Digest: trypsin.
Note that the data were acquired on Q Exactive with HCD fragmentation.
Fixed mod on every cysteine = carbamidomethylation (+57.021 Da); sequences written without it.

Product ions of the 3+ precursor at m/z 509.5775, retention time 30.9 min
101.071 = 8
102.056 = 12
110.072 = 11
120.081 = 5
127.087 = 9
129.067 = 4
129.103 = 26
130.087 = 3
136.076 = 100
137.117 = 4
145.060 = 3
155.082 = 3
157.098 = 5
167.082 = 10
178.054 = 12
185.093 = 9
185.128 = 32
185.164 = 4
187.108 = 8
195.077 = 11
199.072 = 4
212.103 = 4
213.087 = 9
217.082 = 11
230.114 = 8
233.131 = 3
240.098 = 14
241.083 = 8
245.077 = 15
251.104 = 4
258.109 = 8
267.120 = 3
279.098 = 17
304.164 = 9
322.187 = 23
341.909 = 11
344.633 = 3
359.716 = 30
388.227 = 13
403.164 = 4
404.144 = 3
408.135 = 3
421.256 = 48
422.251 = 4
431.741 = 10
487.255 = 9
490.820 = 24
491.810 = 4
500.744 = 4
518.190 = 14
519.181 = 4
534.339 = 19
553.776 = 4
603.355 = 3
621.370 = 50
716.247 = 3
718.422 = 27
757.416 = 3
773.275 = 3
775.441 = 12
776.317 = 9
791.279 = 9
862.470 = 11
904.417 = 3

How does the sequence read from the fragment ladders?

Precursor (3+) at m/z 509.5775: neutral mass 1525.711 Da.

y ions, from the C-terminus, starting at water plus a proton (19.018):
y1 185.128: +166.110 = R(+10.01)
y2 322.187: +137.059 = H
y3 421.256: +99.069 = V
y4 534.339: +113.083 = L/I
y5 621.370: +87.031 = S
y6 718.422: +97.052 = P
y7 775.441: +57.019 = G
y8 862.470: +87.029 = S
Intact peptide (MH+) less the final y ion: 664.25 = a stretch of undetermined residues

Partial sequence: [664.25 Da]SGPSLVHR(+10.01). L = Leu or Ile.

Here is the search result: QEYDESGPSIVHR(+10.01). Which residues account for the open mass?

664.25 Da is QEYDE, whose residues add up to 664.234.
Peptide mass: 1525.704 Da (calculated).

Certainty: 0.99
Peaks accounted for:
ion	m/z
imm Y	136.076
y5	621.370
y3	421.256
y1	185.128
y6++	359.716
y6	718.422
y2	322.187
y4	534.339
int YD	279.098
int DE	245.077
b4-H2O	518.190
b2-H2O	240.098
y7++	388.227
imm E	102.056
y7	775.441
imm H	110.072
int ES	217.082
y8	862.470
y8++	431.741
int PS-H2O	167.082
int PS	185.093
b7-H2O	791.279
y9-H2O++	487.255
int GP-CO	127.087
b2-NH3	241.083
b2	258.109
a1	101.071
a2	230.114
int PS-CO	157.098
b3-H2O	403.164
int YD-CO	251.104
y10++	553.776
int ES-H2O	199.072
b3-NH3	404.144
int GP	155.082
y5-H2O	603.355
int SG	145.060